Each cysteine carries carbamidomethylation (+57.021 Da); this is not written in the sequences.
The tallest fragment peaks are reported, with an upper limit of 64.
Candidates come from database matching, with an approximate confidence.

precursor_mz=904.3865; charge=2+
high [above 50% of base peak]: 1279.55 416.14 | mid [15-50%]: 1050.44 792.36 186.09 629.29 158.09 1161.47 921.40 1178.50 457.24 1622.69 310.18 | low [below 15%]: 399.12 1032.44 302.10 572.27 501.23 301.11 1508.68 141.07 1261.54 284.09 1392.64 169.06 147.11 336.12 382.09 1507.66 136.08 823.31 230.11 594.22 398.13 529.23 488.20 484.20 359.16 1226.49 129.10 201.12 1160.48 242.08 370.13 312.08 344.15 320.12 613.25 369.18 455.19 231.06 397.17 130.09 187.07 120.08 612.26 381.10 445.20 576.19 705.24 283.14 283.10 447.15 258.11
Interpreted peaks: y1 at 147.11; y2 at 310.18; y3 at 457.24; y4 at 572.27; y5 at 629.29; y6 at 792.36; y7 at 921.40; y8 at 1050.44; y9 at 1178.50; y10 at 1279.55; y11 at 1392.64; y12 at 1507.66; y13 at 1622.69; b2 at 186.09; b3 at 301.11; b4 at 416.14; b5 at 529.23; y1-H2O at 129.10; y1-NH3 at 130.09; y8-H2O at 1032.44; y9-H2O at 1160.48; y10-H2O at 1261.54; b2-NH3 at 169.06; b3-H2O at 283.10; b3-NH3 at 284.09; b4-H2O at 398.13; b4-NH3 at 399.12; b6-H2O at 612.26; b10-H2O at 1161.47; a2 at 158.09; a5 at 501.23; int AD at 187.07; int TQ at 230.11; int DD at 231.06; int QE at 258.11; int ADD at 302.10; int GDF at 320.12; int YGD at 336.12; int DDI at 344.15; int TQE at 359.16; int DDIT at 445.20; int TQEE at 488.20; imm F at 120.08; imm Y at 136.08
Likeliest peptide: NADDITQEEYGDFYK [near certain, 99%]
Elemental formula: C79H110N18O31
Precursor mass error: +0.0 ppm
Share of listed intensity explained: 88%
Bonds covered: 13 of 14
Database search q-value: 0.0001

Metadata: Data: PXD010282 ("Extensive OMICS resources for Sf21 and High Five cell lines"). The study's record names Spodoptera frugiperda and Trichoplusia ni. Experimental condition: strain: High Five; material: cells; extract: tryptic peptides, high pH reversed-phase prefractionated; method: MaxQuant Andromeda peak list, HCD FTMS. Peptides were generated by digestion with trypsin. These are deconvoluted peaks, so an ion of higher charge, the precursor included, can appear at its 1+ m/z.